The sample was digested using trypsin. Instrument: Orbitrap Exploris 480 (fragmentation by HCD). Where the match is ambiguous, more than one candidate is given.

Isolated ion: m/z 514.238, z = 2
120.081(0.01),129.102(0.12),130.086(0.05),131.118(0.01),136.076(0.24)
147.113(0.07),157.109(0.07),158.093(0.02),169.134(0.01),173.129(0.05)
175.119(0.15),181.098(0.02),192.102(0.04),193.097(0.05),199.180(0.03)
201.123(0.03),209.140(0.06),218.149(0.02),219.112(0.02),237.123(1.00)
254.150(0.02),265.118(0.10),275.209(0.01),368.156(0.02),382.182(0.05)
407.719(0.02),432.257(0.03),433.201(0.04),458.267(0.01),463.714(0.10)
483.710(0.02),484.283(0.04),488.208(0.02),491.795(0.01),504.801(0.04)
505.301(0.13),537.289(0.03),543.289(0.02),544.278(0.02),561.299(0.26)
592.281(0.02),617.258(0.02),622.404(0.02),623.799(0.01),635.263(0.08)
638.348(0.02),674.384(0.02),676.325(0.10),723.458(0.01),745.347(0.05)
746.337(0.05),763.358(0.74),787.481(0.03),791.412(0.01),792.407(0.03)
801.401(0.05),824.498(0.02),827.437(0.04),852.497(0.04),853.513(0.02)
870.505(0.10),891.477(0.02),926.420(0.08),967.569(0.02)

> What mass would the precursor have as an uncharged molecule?
1026.461 Da = 2 × (m/z − 1.00728).

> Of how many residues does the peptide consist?
Residues: 8.

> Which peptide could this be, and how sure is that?
#1 TYSDEREK [0.99]

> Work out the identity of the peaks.
147.113	y1
432.257	y3
561.299	y4
676.325	y5
763.358	y6
382.182	y6++
926.420	y7
463.714	y7++
265.118	b2
129.102	y1-H2O
130.086	y1-NH3
543.289	y4-H2O
544.278	y4-NH3
745.347	y6-H2O
746.337	y6-NH3
237.123	a2
488.208	internal SDER
136.076	immonium Y

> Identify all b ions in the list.
b2.

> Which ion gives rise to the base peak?
At m/z 237.123 the ion is a2, which denotes the first 2 residues (TY), charge 1+, minus CO.